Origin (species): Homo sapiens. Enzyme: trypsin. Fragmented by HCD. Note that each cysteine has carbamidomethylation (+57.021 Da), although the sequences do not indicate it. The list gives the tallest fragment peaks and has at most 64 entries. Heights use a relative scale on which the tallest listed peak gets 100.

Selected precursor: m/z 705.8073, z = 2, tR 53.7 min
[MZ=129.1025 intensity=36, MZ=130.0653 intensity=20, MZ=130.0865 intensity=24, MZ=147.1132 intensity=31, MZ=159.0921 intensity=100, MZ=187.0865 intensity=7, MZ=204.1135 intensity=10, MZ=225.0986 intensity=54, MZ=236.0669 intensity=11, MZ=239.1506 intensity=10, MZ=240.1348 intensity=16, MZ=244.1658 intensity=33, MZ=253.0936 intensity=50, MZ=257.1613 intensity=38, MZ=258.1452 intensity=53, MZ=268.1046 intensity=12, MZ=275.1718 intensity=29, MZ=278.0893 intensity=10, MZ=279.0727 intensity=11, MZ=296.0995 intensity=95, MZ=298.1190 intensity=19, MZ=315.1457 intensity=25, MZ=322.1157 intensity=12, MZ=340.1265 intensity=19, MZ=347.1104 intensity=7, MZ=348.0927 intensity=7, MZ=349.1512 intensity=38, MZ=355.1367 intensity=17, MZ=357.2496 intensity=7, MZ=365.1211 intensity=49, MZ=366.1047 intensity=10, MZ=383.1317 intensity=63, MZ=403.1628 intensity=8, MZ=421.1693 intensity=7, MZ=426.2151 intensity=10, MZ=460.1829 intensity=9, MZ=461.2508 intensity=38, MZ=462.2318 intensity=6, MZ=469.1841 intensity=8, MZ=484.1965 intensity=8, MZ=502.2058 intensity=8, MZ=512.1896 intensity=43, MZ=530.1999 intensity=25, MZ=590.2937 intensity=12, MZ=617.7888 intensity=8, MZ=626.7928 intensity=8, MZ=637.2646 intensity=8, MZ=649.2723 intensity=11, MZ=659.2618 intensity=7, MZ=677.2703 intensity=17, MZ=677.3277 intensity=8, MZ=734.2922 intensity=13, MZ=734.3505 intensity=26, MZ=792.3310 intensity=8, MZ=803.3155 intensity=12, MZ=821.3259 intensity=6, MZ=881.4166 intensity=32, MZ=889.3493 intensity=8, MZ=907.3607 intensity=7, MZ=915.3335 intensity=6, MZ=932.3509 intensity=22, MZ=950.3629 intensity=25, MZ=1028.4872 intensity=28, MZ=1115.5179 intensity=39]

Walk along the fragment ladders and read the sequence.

Precursor (2+) at m/z 705.8073: neutral mass 1409.600 Da.

y ions read from the C-terminal end; the starting point is water plus a proton (19.018):
y1 147.1132: +128.0954 = K
y2 275.1718: +128.0586 = Q
y3 461.2508: +186.0790 = W
y4 590.2937: +129.0429 = E
y5 677.3277: +87.0340 = S
y6 734.3505: +57.0228 = G
y7 881.4166: +147.0661 = F
y8 1028.4872: +147.0706 = F
y9 1115.5179: +87.0307 = S
From the last y ion up to MH+: 295.09 = unidentified residues

Reading from the N-terminal end, the b series starts at a proton (1.007):
b? 296.0995: +295.0922 = unidentified residues
b? 383.1317: +87.0322 = S
b? 530.1999: +147.0682 = F
b? 677.2703: +147.0704 = F
b? 734.2922: +57.0219 = G
b? 821.3259: +87.0337 = S
b? 950.3629: +129.0370 = E
From the last b ion to the whole peptide (MH+ - H2O): 442.23 = unidentified residues

These singly charged ions give only part of the sequence: [295.0922]SFFGSEWQK.

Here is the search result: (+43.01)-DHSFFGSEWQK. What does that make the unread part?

- (+43.01)-DH: calculated 295.092, observed 295.0922
The whole peptide comes to 1409.600 Da, against 1409.600 measured.

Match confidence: near certain, 99%
Explained peaks: 129.10 -> y1-H2O; 130.09 -> y1-NH3; 147.11 -> y1; 159.09 -> immonium W; 225.10 -> int. HS; 257.16 -> y2-H2O; 258.15 -> y2-NH3; 268.10 -> a2; 275.17 -> y2; 278.09 -> b2-H2O; 296.10 -> b2; 315.15 -> int. WQ; 355.14 -> a3; 365.12 -> b3-H2O; 383.13 -> b3; 403.16 -> int. SEW; 421.17 -> int. FGSE; 460.18 -> int. GSEW; 461.25 -> y3; 502.21 -> a4; 512.19 -> b4-H2O; 530.20 -> b4; 590.29 -> y4; 617.79 -> y10-H2O++; 626.79 -> y10++; 649.27 -> a5; 659.26 -> b5-H2O; 677.27 -> b5; 677.33 -> y5; 734.29 -> b6; 734.35 -> y6; 803.32 -> b7-H2O; 821.33 -> b7; 881.42 -> y7; 932.35 -> b8-H2O; 950.36 -> b8; 1028.49 -> y8; 1115.52 -> y9